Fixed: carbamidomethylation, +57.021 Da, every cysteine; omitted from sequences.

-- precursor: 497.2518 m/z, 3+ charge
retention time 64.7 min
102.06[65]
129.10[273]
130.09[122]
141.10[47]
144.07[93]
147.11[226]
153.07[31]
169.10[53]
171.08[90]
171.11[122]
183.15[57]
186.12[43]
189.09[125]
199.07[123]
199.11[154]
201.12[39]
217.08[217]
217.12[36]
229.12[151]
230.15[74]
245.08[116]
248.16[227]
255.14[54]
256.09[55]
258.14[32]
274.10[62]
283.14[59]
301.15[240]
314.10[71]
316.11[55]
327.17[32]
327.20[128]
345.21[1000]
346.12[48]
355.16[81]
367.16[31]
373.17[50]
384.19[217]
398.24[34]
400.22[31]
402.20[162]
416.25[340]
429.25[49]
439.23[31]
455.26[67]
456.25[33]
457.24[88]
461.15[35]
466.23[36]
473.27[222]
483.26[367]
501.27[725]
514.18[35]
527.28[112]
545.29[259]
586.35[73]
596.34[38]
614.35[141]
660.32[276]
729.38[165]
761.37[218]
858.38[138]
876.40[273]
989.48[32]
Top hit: KGDTVIDTDEAPTK, 99%
Precursor error: +1.9 ppm
Share of listed intensity explained: 88%
Species: Bordetella bronchiseptica
Measured neutral mass: 1488.734 Da
Labelled peaks: 147.11 is y1, 248.16 is y2, 345.21 is y3, 416.25 is y4, 545.29 is y5, 660.32 is y6, 761.37 is y7, 876.40 is y8, 989.48 is y9, 186.12 is b2, 301.15 is b3, 402.20 is b4, 501.27 is b5, 614.35 is b6, 729.38 is b7, 129.10 is y1-H2O, 130.09 is y1-NH3, 230.15 is y2-H2O, 327.20 is y3-H2O, 398.24 is y4-H2O, 527.28 is y5-H2O, 858.38 is y8-H2O, 169.10 is b2-NH3, 283.14 is b3-H2O, 384.19 is b4-H2O, 483.26 is b5-H2O, 596.34 is b6-H2O, 473.27 is a5, 586.35 is a6, 171.11 is internal-PT-CO, 189.09 is internal-DT-CO, 199.07 is internal-DT-H2O, 199.11 is internal-PT, 201.12 is internal-TV, 217.08 is internal-DT, 229.12 is internal-ID, 245.08 is internal-DE, 256.09 is internal-GDT-H2O, 274.10 is internal-GDT, 316.11 is internal-DEA, 346.12 is internal-TDE, 373.17 is internal-GDTV, 461.15 is internal-DTDE, 102.06 is immonium E

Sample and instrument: The biological material was derived from Bordetella bronchiseptica. Sample details: material: cells; medium: Stainer-Scholte medium. For digestion, trypsin was used. The peptides were measured on Q Exactive.